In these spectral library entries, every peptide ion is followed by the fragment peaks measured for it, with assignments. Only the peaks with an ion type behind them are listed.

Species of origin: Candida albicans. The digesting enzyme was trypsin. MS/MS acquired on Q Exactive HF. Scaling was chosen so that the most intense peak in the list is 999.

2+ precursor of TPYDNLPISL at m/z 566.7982
[132.10, 364] [y1]
[136.08, 36] [Imm-Y]
[171.11, 27] [a2]
[183.15, 152] [internal LP-28]
[201.12, 138] [y2-18]
[211.14, 90] [internal LP]
[219.13, 953] [y2]
[233.13, 34] [internal PY-28]
[261.12, 28] [internal PY]
[280.17, 71] [internal PIS-18]
[298.18, 113] [internal PIS]
[343.16, 27] [internal DNL]
[376.15, 119] [internal PYD]
[411.26, 29] [y4-18]
[429.27, 111] [y4]
[477.20, 53] [b4]
[490.19, 73] [internal PYDN]
[506.22, 30] [internal YDNL]
[573.23, 47] [b5-18]
[574.21, 50] [b5-17]
[591.24, 286] [b5]
[603.28, 190] [internal PYDNL]
[676.33, 230] [a6]
[686.31, 256] [b6-18]
[687.30, 199] [b6-17]
[704.32, 999] [b6]
[783.36, 34] [b7-18]
[784.35, 71] [b7-17]
[801.38, 86] [b7]
[886.46, 43] [a8]
[896.45, 36] [b8-18]
[897.44, 47] [b8-17]
[914.46, 160] [b8]
[983.48, 33] [b9-18]
How sure: very high, 99%

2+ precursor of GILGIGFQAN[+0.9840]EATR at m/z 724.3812
[120.08, 38] [Imm-F]
[143.12, 129] [a2]
[171.11, 135] [b2]
[175.12, 41] [y1]
[228.13, 70] [internal GIG]
[284.20, 77] [b3]
[313.22, 95] [a4]
[341.22, 276] [b4]
[347.20, 52] [y3]
[426.31, 128] [a5]
[454.30, 43] [b5]
[476.25, 99] [y4]
[591.27, 51] [y5]
[639.33, 66] [y12^2]
[662.31, 189] [y6]
[715.38, 34] [parent-18^2]
[790.37, 189] [y7]
[937.43, 176] [y8]
[977.43, 36] [y9-17]
[994.46, 999] [y9]
[1107.54, 98] [y10]
[1164.56, 326] [y11]
[1277.64, 68] [y12]
How sure: very high, 99%

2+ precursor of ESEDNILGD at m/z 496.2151
[134.04, 702] [y1]
[143.12, 210] [internal LG-28]
[171.11, 267] [internal LG]
[173.06, 195] [y2-18]
[191.07, 999] [y2]
[199.07, 72] [b2-18]
[200.14, 47] [internal NI-28]
[217.08, 46] [b2]
[228.13, 50] [internal NI]
[230.08, 101] [internal DN]
[304.15, 133] [y3]
[328.11, 73] [b3-18]
[341.11, 86] [internal EDN-18]
[343.16, 87] [internal DNI]
[359.12, 76] [internal EDN]
[443.14, 83] [b4-18]
[446.15, 61] [internal SEDN]
[472.20, 61] [internal EDNI]
[557.18, 214] [b5-18]
[558.17, 61] [b5-17]
[575.19, 244] [b5]
[660.28, 84] [a6]
[670.27, 372] [b6-18]
[671.25, 202] [b6-17]
[688.28, 243] [b6]
How sure: very high, 99%

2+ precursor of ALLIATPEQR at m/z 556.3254
[157.13, 280] [a2]
[175.12, 97] [y1]
[185.13, 400] [b2]
[298.21, 474] [b3]
[303.18, 78] [y2]
[411.30, 56] [b4]
[512.25, 58] [y4-17]
[529.27, 296] [y4]
[630.32, 368] [y5]
[683.34, 89] [y6-18]
[701.36, 999] [y6]
[814.44, 492] [y7]
[927.52, 202] [y8]
How sure: very high, 99%

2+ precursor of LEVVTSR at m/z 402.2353
[158.09, 15] [y1-17]
[171.15, 48] [internal VV-28]
[173.13, 18] [internal VT-28]
[175.12, 62] [y1]
[183.11, 24] [internal VT-18]
[199.14, 29] [internal VV]
[201.12, 150] [internal VT]
[215.14, 493] [a2]
[229.12, 68] [internal EV]
[231.64, 11] [y4^2]
[243.13, 466] [b2]
[245.12, 24] [y2-17]
[262.15, 31] [y2]
[342.20, 48] [b3]
[346.17, 61] [y3-17]
[363.20, 219] [y3]
[444.26, 16] [y4-18]
[445.24, 13] [y4-17]
[462.27, 410] [y4]
[543.32, 20] [y5-18]
[544.31, 12] [y5-17]
[561.33, 999] [y5]
[672.37, 68] [y6-18]
[690.38, 306] [y6]
How sure: very high, 99%